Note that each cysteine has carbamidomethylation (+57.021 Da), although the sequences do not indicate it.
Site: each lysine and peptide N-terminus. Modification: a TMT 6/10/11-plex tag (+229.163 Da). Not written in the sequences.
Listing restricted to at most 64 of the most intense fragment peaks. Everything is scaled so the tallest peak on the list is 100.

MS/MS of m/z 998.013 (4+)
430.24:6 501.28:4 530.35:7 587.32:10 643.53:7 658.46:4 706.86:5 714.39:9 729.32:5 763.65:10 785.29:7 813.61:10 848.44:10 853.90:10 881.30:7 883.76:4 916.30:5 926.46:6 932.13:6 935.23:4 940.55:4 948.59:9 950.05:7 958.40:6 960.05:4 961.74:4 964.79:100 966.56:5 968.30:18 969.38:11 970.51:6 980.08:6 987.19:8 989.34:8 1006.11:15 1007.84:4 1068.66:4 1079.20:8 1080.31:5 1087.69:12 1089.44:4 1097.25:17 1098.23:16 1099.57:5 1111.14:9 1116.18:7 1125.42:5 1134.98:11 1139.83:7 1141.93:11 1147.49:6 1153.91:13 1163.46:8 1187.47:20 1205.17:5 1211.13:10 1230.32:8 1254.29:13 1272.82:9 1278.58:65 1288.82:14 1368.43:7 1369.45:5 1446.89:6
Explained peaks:
- 530.35: y3
- 587.32: y4
- 658.46: y5
- 729.32: y6
- 968.30: y9
- 1097.25: y10
- 989.34: y18²⁺
- 1288.82: y24²⁺
- 1163.46: y34³⁺
- 430.24: b2
- 501.28: b3
- 714.39: b6
- 785.29: b7
- 916.30: b8
- 987.19: b9
- 706.86: b13²⁺
- 848.44: b16²⁺
- 948.59: b18²⁺
- 1006.11: b19²⁺
- 1141.93: b22²⁺
- 813.61: b23³⁺
- 964.79: b27³⁺
- 1111.14: b32³⁺ or y20²⁺
Sequence: AEAAAAAMATPARPGEAEDAAERPLQDEPAAAAGPGK at M+1
Reliability: highly likely, 90%
Lower-ranked matches: none
Calculated monoisotopic mass: 3987.0162 Da
Organism: Homo sapiens
Neutral mass: 3988.023 Da (M+1 peak)
Order not fixed by the main ion series: A1-E2, T10-R13, P14-E16, A17-E18, A20-E22, P24-D27, P29-A31, P35-K37

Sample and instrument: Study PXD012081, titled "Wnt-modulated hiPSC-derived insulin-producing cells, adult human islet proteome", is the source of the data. Species sampled: Homo sapiens. Conditions of this sample: run type: fraction series; material: hiPSC-derived pancreatic endocrine cells and adult pancreatic islets (mixed in TMT pool); extract: basic pH reversed-phase peptide fraction. enzyme=trypsin. Instrument used: Orbitrap Fusion. Fragmentation used: CID. Fragment tolerance: 0.5 m/z.